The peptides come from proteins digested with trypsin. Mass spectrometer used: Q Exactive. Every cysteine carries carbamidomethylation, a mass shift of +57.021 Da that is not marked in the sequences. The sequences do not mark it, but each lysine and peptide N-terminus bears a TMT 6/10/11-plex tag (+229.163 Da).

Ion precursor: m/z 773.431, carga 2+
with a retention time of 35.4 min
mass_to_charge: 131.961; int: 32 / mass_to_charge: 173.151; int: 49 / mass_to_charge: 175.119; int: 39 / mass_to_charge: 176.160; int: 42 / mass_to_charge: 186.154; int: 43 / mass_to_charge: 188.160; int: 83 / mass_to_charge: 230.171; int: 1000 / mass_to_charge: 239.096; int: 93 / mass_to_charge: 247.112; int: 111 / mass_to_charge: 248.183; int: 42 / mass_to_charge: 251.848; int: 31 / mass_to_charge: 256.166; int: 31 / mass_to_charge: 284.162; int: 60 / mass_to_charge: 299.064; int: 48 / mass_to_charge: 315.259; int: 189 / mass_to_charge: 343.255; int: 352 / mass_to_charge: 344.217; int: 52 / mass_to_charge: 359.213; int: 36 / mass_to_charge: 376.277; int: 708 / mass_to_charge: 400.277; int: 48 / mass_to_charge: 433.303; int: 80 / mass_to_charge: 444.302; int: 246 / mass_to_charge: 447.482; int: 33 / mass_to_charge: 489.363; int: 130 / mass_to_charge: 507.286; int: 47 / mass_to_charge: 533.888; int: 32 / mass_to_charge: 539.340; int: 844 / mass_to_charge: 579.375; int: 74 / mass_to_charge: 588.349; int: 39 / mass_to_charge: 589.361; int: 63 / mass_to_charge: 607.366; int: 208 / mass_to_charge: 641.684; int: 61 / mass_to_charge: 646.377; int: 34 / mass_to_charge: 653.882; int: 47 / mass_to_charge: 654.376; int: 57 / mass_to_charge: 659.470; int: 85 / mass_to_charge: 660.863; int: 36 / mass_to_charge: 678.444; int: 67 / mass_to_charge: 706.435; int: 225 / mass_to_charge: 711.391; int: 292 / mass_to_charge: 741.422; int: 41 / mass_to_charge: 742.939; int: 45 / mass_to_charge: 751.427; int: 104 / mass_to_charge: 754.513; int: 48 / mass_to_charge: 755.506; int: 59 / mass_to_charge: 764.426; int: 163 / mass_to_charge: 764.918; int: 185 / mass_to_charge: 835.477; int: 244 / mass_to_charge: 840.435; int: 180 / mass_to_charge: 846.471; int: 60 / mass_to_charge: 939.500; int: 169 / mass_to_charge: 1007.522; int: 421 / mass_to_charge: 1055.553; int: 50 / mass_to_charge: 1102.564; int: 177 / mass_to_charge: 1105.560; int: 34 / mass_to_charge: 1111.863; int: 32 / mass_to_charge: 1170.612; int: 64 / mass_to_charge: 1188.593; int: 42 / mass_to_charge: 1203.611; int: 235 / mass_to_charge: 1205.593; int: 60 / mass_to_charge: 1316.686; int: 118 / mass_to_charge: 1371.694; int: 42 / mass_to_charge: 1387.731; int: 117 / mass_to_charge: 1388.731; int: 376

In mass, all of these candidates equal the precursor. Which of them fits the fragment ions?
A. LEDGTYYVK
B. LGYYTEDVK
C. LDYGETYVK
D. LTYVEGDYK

D

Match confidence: near certain
Labelled peaks: 230.171: whole tag; 539.340: y(2)+; 376.277: y(1)+; 1007.522: b(7)+; 343.255: b(1)+; 711.391: y(4)+; 444.302: b(2)+; 835.477: b(5)+; 1203.611: y(8)+; 706.435: b(4)+; 607.366: b(3)+; 315.259: a(1)+; 764.918: precursor-NH3++; 840.435: y(5)+; 1102.564: y(7)+; 939.500: y(6)+; 764.426: precursor-H2O++; 579.375: a(3)+; 678.444: a(4)+; 589.361: b(3)-H2O+